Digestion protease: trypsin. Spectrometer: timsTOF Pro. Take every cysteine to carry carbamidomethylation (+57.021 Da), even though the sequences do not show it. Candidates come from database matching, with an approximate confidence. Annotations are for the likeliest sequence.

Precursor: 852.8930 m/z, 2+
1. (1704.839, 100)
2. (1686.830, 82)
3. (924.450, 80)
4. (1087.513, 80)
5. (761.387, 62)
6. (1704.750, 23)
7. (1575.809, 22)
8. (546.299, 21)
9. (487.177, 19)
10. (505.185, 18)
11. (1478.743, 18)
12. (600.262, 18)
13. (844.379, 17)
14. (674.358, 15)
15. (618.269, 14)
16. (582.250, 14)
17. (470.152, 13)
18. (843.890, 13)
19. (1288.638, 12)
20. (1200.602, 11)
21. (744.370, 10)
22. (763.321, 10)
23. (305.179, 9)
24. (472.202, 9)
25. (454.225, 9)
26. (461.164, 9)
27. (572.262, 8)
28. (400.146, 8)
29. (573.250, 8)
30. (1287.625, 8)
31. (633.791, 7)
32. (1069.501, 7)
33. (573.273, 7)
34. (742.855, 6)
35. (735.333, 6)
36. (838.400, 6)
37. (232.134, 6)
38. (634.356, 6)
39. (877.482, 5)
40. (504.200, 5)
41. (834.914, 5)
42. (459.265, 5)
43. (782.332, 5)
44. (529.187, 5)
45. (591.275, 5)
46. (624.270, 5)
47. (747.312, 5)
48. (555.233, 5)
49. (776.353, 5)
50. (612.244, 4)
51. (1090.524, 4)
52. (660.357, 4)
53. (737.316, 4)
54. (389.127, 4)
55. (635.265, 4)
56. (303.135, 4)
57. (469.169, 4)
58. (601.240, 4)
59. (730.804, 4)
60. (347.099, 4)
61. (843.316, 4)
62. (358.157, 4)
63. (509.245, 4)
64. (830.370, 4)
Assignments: 459.265 = y4; 546.299 = y5; 674.358 = y6; 761.387 = y7; 924.450 = y8; 1087.513 = y9; 1200.602 = y10; 1287.625 = y11; 505.185 = b5; 618.269 = b6; 744.370 = y7-NH3; 1069.501 = y9-H2O; 742.855 = y13-H2O++; 400.146 = b4-H2O; 487.177 = b5-H2O; 600.262 = b6-H2O; 601.240 = b6-NH3; 763.321 = b7-H2O; 843.890 = precursor-H2O++; 844.379 = precursor-NH3++
Rank 1: SDSQSIYYSQSVQGR 0.99
Modifications: none; Formula: C71H109N21O28; Matched intensity: 47%
Likely co-fragmented peptide: EPCKDTVEIQTVTGK [z=2] - 305.179 = y3; 830.370 = b7; 1478.743 = y13; 1575.809 = y14